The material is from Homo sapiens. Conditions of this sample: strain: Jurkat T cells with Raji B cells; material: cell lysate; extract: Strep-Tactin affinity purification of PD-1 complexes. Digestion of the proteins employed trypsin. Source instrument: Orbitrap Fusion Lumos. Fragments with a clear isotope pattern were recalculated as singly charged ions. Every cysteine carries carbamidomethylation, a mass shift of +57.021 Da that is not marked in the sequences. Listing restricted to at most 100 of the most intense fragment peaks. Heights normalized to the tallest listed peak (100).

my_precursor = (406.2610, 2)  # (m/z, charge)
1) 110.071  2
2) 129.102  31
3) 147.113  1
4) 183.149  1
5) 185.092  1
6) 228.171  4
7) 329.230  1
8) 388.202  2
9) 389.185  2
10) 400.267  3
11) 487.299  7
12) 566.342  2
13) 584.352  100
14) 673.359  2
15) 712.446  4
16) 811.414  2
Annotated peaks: 129.10 (y1-H2O); 147.11 (y1); 185.09 (internal PS); 228.17 (b2); 400.27 (y3); 487.30 (y4); 566.34 (y5-H2O); 584.35 (y5); 712.45 (y6)
Top candidate: VKPSRPK (prob. 0.99)
Modified residues: none
Chemical formula: C36H66N12O9
Monoisotopic mass: 810.5076 Da
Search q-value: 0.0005
Protein match: Capping protein-inhibiting regulator of actin dynamics (CRACD, Q6ZU35)
Protein positions: 122-128
Protein's organism: Homo sapiens
Observed mass: 810.507 Da
Specificity: one end was not made by the enzyme
Stretches of unproven order: R5-P6